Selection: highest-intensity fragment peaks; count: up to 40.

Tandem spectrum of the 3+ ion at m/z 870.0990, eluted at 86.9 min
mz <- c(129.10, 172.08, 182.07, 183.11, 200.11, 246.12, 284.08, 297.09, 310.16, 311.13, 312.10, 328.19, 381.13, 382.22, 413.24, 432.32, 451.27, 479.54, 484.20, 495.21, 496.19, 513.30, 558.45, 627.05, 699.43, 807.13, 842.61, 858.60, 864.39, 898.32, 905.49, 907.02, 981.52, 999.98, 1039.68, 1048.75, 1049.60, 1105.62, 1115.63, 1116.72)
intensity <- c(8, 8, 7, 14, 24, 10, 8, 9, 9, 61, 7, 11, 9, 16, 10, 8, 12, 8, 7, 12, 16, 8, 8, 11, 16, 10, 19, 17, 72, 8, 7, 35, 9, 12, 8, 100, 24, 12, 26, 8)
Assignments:
246.12  y2
432.32  y4
905.49  y9
1115.63  y11
558.45  y11++
627.05  y12++
807.13  y16++
842.61  y17++
907.02  y18++
999.98  y19++
1048.75  y20++
699.43  y20+++
1105.62  y21++
200.11  b2
328.19  b3
513.30  b5
129.10  y1-H2O
1039.68  y20-H2O++
182.07  b2-H2O
183.11  b2-NH3
310.16  b3-H2O
311.13  b3-NH3
382.22  b4-NH3
495.21  b5-H2O
496.19  b5-NH3
172.08  a2
381.13  b4-H2O or y7++
864.39  p-H2O+++
1116.72  y11 13C
Peptide candidates:
1. QAQANPWEAFAAAHPIGSTVEGEVK	0.99
Modifications: none
Monoisotopic mass: 2607.2718 Da
Bonds covered: 13 of 24
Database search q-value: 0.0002
Protein match: 30S ribosomal protein S1 (rpsA, A0A147J5T8)
Location: 355-379

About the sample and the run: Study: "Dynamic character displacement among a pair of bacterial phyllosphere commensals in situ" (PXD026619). The study covers Rhizobium sp. Leaf68 and Sphingomonas sp. Leaf257. Digestion enzyme: trypsin. Fragment spectra were generated by HCD and measured on Orbitrap Fusion. MS2 resolution: low (0.5 m/z tolerance).